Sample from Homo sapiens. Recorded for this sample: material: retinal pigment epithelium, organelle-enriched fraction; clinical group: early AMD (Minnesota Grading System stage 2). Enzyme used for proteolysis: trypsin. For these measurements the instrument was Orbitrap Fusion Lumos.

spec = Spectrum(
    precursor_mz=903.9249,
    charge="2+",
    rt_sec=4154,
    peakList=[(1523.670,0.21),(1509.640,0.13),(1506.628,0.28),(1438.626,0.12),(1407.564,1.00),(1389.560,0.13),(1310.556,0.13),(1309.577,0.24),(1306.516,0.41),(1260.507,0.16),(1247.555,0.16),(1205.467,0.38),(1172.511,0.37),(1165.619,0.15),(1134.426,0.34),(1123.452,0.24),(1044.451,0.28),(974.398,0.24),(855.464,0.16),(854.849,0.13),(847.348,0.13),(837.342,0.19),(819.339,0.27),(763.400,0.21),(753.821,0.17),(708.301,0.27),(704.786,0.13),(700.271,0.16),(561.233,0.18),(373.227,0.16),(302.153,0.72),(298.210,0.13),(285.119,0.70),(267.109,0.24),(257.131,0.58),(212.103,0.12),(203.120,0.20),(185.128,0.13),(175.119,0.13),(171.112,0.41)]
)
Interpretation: ALIAEHQTFMEEMTR (99%)
Stretches of unproven order: A1-L2, T8-T14
Identified fragments: 1172.511 (y9); 1044.451 (y8); 1309.577 (y10); 763.400 (b7); 1509.640 (y12); 185.128 (b2); 175.119 (y1); 298.210 (b3); 1438.626 (y11)